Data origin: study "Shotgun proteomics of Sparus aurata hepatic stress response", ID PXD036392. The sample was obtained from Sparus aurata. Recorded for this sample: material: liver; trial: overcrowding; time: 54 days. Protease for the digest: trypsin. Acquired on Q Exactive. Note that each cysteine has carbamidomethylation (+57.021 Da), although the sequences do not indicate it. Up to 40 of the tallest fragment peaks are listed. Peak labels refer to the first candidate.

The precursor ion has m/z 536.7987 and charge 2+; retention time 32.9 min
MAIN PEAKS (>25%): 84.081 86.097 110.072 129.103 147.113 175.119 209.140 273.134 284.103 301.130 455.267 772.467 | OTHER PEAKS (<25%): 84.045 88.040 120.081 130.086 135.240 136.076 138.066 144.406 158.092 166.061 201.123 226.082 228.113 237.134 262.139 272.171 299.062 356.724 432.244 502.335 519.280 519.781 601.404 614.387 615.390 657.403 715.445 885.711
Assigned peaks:
- 110.07: H immonium
- 772.47: y_7+
- 455.27: y_8++
- 301.13: b_2+
- 86.10: L/I immonium
- 273.13: a_2+
- 175.12: y_1+
- 136.08: Y immonium
- 715.45: y_6+
- 502.34: y_4+
- 601.40: y_5+
- 201.12: internal VT
- 158.09: y_1-NH3+
Sequence: YHGNVTLLR
Conf.: 0.99
Modified residues: none
Chemical formula: C48H77N15O13
Calculated mass: 1071.5825 Da
Cleavages seen: 6 of 8
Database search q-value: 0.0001
Residues whose order the peaks leave open: T6-L8